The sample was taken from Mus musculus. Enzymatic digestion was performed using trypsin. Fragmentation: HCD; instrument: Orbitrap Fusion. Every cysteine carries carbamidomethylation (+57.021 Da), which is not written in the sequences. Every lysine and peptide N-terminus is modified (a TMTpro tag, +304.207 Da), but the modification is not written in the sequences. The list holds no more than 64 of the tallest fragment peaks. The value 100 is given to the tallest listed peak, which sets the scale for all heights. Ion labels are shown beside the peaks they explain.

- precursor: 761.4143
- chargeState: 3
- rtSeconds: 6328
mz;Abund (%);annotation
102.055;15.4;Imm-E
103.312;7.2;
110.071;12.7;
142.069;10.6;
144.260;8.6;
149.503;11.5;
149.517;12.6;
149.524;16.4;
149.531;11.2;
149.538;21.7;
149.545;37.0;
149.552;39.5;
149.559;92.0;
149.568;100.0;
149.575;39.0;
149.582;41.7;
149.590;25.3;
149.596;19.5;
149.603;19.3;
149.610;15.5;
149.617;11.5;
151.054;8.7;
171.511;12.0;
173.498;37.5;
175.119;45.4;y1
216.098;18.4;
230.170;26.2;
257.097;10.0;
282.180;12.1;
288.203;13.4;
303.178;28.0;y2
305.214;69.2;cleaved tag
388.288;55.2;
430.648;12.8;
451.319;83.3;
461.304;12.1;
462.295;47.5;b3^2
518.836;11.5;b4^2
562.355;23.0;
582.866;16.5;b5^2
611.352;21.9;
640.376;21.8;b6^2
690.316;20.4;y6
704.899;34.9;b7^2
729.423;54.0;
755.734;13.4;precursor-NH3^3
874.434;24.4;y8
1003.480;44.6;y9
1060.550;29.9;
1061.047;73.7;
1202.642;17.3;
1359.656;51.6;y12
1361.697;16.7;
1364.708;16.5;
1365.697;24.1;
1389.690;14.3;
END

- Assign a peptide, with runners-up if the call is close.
  AKDLQDELAGNSEQR
Confidence in the match: very strong

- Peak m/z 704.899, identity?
  You are looking at b7^2 at m/z 704.899, which corresponds to the first 7 residues (AKDLQDE), charge 2+.

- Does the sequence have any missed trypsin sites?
  1 found, after K2.

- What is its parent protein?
  Structural maintenance of chromosomes protein 3 (Smc3, Q9CW03), residues 309 to 323.